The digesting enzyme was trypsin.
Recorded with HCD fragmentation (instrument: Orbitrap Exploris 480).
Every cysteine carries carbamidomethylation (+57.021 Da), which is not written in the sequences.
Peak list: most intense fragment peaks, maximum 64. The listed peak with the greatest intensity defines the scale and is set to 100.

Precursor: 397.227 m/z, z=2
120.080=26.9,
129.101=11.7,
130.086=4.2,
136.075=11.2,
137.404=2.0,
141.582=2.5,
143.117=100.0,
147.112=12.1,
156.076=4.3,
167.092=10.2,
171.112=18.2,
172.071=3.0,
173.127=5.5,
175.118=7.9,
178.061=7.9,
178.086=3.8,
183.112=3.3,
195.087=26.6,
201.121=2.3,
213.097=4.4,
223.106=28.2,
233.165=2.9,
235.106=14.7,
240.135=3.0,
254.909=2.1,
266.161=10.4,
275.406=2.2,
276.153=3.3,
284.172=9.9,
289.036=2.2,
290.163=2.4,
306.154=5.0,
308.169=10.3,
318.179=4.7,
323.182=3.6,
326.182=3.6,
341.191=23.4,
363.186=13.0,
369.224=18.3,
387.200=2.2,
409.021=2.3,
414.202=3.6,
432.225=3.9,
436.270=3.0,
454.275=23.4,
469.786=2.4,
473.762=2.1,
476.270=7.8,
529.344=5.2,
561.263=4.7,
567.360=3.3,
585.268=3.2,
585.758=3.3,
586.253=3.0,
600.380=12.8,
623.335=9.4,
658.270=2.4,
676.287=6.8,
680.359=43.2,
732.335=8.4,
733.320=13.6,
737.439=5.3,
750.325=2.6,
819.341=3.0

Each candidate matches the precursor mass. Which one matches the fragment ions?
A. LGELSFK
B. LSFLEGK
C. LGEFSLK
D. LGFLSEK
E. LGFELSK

Best fit: D

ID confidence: 99%
What each peak is: 120.080 is immonium F, 129.101 is y1-H2O+, 130.086 is y1-NH3+, 143.117 is a2+, 147.112 is y1+, 171.112 is b2+, 276.153 is y2+, 318.179 is b3+, 363.186 is y3+, 476.270 is y4+, 623.335 is y5+, 680.359 is y6+